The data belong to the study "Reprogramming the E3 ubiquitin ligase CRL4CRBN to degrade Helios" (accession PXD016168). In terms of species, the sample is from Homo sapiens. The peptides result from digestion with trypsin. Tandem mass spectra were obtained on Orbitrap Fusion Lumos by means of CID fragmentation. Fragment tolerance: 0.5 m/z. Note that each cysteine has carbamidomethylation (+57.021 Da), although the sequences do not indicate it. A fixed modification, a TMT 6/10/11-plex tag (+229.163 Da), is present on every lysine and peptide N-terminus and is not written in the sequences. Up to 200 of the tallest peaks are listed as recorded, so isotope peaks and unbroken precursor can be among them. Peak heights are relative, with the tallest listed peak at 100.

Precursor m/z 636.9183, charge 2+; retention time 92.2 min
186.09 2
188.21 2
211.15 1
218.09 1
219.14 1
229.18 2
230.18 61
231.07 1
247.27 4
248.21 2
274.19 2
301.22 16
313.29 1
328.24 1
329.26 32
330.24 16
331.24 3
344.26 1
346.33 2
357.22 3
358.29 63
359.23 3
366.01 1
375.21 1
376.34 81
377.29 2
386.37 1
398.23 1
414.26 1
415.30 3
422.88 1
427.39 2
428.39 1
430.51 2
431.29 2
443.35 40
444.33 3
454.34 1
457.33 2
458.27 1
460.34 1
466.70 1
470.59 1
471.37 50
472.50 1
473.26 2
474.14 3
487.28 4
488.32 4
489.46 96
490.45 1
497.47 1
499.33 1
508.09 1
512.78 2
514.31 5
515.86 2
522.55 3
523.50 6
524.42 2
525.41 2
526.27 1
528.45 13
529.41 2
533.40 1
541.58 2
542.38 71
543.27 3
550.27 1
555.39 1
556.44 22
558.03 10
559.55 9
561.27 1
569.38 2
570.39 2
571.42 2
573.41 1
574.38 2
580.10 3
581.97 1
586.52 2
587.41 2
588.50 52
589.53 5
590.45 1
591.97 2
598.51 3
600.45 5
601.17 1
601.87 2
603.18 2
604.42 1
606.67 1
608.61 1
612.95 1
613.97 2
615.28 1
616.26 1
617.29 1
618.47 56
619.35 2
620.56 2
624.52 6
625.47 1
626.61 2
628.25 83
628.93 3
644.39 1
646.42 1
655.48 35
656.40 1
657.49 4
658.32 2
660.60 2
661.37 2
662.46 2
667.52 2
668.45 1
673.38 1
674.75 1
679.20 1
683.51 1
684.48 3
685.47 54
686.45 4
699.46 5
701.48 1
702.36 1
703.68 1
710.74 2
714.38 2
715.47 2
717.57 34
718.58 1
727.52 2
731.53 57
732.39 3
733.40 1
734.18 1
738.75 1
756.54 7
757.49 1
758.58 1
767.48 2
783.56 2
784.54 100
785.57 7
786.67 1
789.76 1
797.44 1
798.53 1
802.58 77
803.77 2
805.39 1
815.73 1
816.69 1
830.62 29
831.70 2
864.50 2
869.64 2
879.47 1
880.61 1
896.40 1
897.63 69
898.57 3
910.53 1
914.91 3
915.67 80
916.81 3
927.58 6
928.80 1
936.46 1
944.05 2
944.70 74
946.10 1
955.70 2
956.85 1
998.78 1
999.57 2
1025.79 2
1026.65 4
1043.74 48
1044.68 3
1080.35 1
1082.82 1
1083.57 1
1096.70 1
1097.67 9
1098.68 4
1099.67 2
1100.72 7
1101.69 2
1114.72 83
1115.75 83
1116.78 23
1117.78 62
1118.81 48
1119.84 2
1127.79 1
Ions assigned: y(1) +K at 376.34, y(2) +L at 489.46, y(3) +E at 618.47, y(4) +I at 731.53, y(5) +A at 802.58, y(6) +L at 915.67, b(1) +Q at 358.29, b(2) +L at 471.37, b(3) +A at 542.38, b(4) +I at 655.48, b(5) +E at 784.54, b(6) +L at 897.63, y(3)-18 at 600.45, b(3)-17 at 525.41, a(2) at 443.35, a(5) at 756.54, a(6) at 869.64, prec-18^2 at 628.25, y(1) isotope at 377.29, b(2) isotope at 472.50, y(2) isotope at 490.45, b(3)-17 isotope at 526.27, b(3) isotope at 543.27, y(3) isotope at 619.35, b(4) isotope at 656.40, y(4) isotope at 732.39, y(5) isotope at 803.77, y(6) isotope at 916.81
Match: QLAIELK [95%]
Mods: only the fixed ones
Molecular formula: C53[13C]8H107N11[15N]2O15
Calculated monoisotopic mass: 1271.8219 Da
Precursor mass error: +0.1 ppm
From protein: Serine/threonine-protein kinase N1 (PKN1, Q16512)
Protein positions: 134-140
Measured neutral mass: 1271.822 Da
Residues the ladder does not order: none